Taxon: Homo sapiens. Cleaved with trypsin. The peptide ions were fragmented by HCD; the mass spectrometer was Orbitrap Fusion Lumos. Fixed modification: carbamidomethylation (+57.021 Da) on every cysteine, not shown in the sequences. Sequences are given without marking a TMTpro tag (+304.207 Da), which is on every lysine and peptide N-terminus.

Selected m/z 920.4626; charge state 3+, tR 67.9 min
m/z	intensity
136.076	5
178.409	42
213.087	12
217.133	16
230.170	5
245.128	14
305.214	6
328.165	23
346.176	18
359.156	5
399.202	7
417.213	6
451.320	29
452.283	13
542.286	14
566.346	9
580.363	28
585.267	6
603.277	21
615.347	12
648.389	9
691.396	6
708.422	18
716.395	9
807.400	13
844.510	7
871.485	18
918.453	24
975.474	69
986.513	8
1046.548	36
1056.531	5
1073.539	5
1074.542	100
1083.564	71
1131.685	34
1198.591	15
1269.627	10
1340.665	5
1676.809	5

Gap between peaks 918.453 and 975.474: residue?
The interval measures 57.021 and matches glycine (G), residue mass 57.021.

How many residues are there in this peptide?
19 amino acid residues.

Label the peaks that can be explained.
y1 +K at 451.320, y2 +E at 580.363, y3 +Q at 708.422, y4 +Y at 871.485, y5 +D at 986.513, y6 +P at 1083.564, y6 2+ at 542.286, y7 +D at 1198.591, y8 +A at 1269.627, y9 +A at 1340.665, b1 +F at 452.283, b2 +Y at 615.347, b3 +T at 716.395, b5 +SD at 918.453, b6 +G at 975.474, b7 +V at 1074.542, b13 at 1676.809, y3-NH3 at 691.396, b7-H2O at 1056.531, a7 at 1046.548, int(DP) at 213.087, int(PF-CO) at 217.133, int(PF) at 245.128, int(PFT-H2O) at 328.165, int(PFT) at 346.176, int(SDGV) at 359.156, int(PFTA) at 417.213, int(PFTAAD) at 603.277, Imm-Y at 136.076, tag ion at 305.214

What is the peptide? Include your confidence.
FYTSDGVPFTAADPDYQEK - 99%

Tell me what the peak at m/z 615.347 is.
The peak at m/z 615.347 is the ion b2, which here means the first 2 residues (FY), charge 1+.

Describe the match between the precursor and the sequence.
The theoretical m/z is 920.4614, which gives an error of +1.3 ppm.

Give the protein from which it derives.
Polyadenylate-binding protein-interacting protein 1 (PAIP1, Q9H074), residues 404 to 422.